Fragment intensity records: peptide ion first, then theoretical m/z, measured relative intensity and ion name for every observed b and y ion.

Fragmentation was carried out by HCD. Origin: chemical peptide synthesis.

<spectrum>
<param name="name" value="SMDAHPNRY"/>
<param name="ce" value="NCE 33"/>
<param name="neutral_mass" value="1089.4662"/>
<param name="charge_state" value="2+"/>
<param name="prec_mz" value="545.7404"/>
<mz_values>182.08 219.08 334.11 338.18 343.67 377.15 379.19 405.14 436.70 452.23 502.22 542.20 549.28 686.34 757.37 872.40</mz_values>
<intensity_values>1 7 17 2 14 1 5 2 9 4 3 11 100 20 13 25</intensity_values>
<ann>"y_1" "b_2" "b_3" "y_2" "y_5++" "b_7++" "y_6++" "b_4" "y_7++" "y_3" "y_8++" "b_5" "y_4" "y_5" "y_6" "y_7"</ann>
</spectrum>

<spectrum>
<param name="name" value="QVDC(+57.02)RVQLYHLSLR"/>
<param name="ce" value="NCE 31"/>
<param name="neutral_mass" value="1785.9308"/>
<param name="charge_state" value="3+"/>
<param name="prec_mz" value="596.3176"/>
<mz_values>175.12 228.13 313.19 375.24 394.72 443.71 451.27 488.32 500.26 625.38 722.90 780.41 788.44 829.94 901.53 1162.57</mz_values>
<intensity_values>17 12 41 28 12 3 3 57 3 68 62 100 30 21 13 6</intensity_values>
<ann>"y_1" "b_2" "y_5++" "y_3" "y_6++" "b_7++" "y_7++" "y_4" "b_8++" "y_5" "y_11++" "y_12++" "y_6" "y_13++" "y_7" "b_9"</ann>
</spectrum>

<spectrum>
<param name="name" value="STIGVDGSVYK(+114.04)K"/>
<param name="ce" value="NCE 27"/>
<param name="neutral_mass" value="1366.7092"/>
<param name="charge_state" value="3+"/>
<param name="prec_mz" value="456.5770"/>
<mz_values>147.11 189.09 276.66 302.17 326.19 359.19 369.71 389.25 398.22 455.74 458.26 505.27 533.78 552.31 573.29 590.32 630.31 651.38 717.34 738.41 795.44 910.46 1009.53 1066.55</mz_values>
<intensity_values>9 37 7 1 6 7 3 29 2 9 4 15 19 100 2 22 2 29 3 15 29 53 5 15</intensity_values>
<ann>"y_1" "b_2" "y_3++" "b_3" "y_4++" "b_4" "y_5++" "y_2" "y_6++" "y_7++" "b_5" "y_8++" "y_9++" "y_3" "b_6" "y_10++" "b_7" "y_4" "b_8" "y_5" "y_6" "y_7" "y_8" "y_9"</ann>
</spectrum>

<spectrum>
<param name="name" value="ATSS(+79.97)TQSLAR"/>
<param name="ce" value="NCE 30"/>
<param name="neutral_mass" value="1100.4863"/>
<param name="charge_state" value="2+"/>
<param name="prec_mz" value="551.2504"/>
<mz_values>173.09 175.12 246.16 359.24 446.27 465.21 515.73 574.33 675.38 842.38 929.41</mz_values>
<intensity_values>89 28 40 23 100 7 20 71 50 35 43</intensity_values>
<ann>"b_2" "y_1" "y_2" "y_3" "y_4" "y_8++" "y_9++" "y_5" "y_6" "y_7" "y_8"</ann>
</spectrum>